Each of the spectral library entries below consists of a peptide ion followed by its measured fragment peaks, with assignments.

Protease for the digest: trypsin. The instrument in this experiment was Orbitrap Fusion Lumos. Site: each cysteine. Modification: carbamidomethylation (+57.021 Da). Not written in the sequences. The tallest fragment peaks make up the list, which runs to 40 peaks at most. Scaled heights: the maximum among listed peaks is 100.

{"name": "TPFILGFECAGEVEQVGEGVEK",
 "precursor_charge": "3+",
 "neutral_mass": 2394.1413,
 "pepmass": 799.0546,
 "ms2": [[187.071, 19, "GE internal"], [187.143, 22], [201.124, 19, "EV-28 internal"], [229.117, 22, "EV internal"], [240.098, 18, "EQ-18 internal"], [240.134, 17], [244.092, 20, "GEG internal"], [245.130, 22, "PF internal"], [258.109, 24, "EQ internal"], [258.144, 18, "y2-18"], [267.149, 49], [276.158, 16, "y2"], [295.144, 48], [346.177, 22, "b3"], [357.176, 19, "VEQ internal"], [358.211, 22, "PFI internal"], [432.246, 46, "y4"], [459.263, 22, "b4"], [487.256, 16], [549.303, 22], [561.293, 18, "y5"], [572.345, 22, "b5"], [618.307, 100, "y6"], [629.364, 18, "b6"], [717.379, 71, "y7"], [759.413, 20], [760.370, 17], [769.374, 19], [776.432, 30, "b7"], [790.377, 22], [828.406, 28, "y8-17"], [845.437, 25, "y8"], [905.474, 26, "b8"], [906.458, 17], [956.478, 23, "y9-18"], [974.484, 66, "y9"], [975.468, 22], [1010.473, 19], [1042.550, 18], [1085.518, 58]]}
Estimated probability: 0.99

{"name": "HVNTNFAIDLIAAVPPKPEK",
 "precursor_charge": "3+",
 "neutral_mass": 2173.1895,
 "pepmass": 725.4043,
 "ms2": [[185.128, 2, "AI internal"], [201.123, 2, "ID-28 internal"], [209.139, 3, "a2"], [226.155, 7, "PK internal"], [229.118, 5, "ID internal"], [237.134, 3, "b2"], [249.160, 2], [300.156, 4, "AID internal"], [323.208, 24, "PPK internal"], [373.209, 14, "y3"], [501.303, 3, "y4"], [549.300, 4, "PPKPE internal"], [566.268, 11, "b5"], [567.307, 10], [598.356, 7, "y5"], [677.398, 8, "y6-18"], [685.336, 3], [695.411, 100, "y6"], [713.337, 33, "b6"], [737.384, 3], [756.373, 2], [767.349, 5, "b7-17"], [784.374, 54, "b7"], [794.477, 9, "y7"], [865.515, 10, "y8"], [897.457, 21, "b8"], [936.553, 24, "y9"], [947.483, 2], [995.463, 6, "b9-17"], [1012.489, 60, "b9"], [1049.633, 6, "y10"], [1097.573, 4, "a10"], [1108.547, 3, "b10-17"], [1125.570, 48, "b10"], [1173.545, 3], [1238.651, 7, "b11"], [1277.749, 2, "y12"], [1385.785, 2], [1419.747, 3], [1717.882, 2]]}
Estimated probability: 0.99

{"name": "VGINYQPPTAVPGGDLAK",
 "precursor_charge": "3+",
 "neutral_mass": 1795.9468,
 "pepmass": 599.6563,
 "ms2": [[147.112, 3, "y1"], [244.166, 3], [278.150, 7, "PPT-18 internal"], [296.161, 3, "PPT internal"], [306.181, 3], [325.187, 3, "AVPG internal"], [327.130, 14, "PGGD internal"], [331.234, 4, "y3"], [367.197, 7, "b4-17"], [384.224, 3, "b4"], [412.218, 6], [438.271, 5], [440.215, 7, "PGGDL internal"], [466.264, 7, "PPTAV internal"], [483.257, 4], [493.207, 4], [503.279, 3, "y5"], [511.253, 6, "PGGDLA internal"], [529.262, 4], [547.288, 3, "b5"], [560.303, 12, "y6"], [568.346, 5], [639.364, 4], [657.357, 100, "y7"], [659.346, 4], [675.350, 32, "b6"], [703.345, 9], [756.421, 4, "y8"], [772.398, 5, "b7"], [816.426, 7], [827.462, 3, "y9"], [866.465, 4], [928.500, 4, "y10"], [952.485, 4, "b9-18"], [970.501, 3, "b9"], [985.505, 3], [1025.551, 5, "y11"], [1041.535, 8, "b10"], [1104.604, 9, "y12-18"], [1122.614, 12, "y12"]]}
Estimated probability: 0.99

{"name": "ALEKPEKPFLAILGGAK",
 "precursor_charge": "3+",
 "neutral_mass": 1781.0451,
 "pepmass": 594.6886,
 "ms2": [[147.113, 15, "y1"], [157.133, 21, "a2"], [173.128, 18], [184.071, 17], [185.128, 15, "b2"], [204.134, 17], [227.102, 12], [230.077, 17], [240.134, 19], [332.193, 12, "y4"], [355.197, 18, "EKP internal"], [403.156, 18], [424.219, 30], [445.277, 13, "y5"], [523.284, 19], [558.359, 12, "y6"], [629.394, 28, "y7"], [635.279, 23], [636.368, 14], [670.898, 13, "y13^2"], [671.388, 23], [674.303, 12], [742.477, 26, "y8"], [749.451, 25], [805.380, 12], [848.519, 16], [886.380, 24], [918.462, 13], [919.553, 12], [975.513, 17], [986.598, 30, "y10"], [987.579, 17], [988.500, 14], [989.562, 25], [1188.599, 30], [1416.614, 17], [1456.774, 31], [1487.641, 21], [1553.819, 59], [1584.699, 100]]}
Estimated probability: 0.99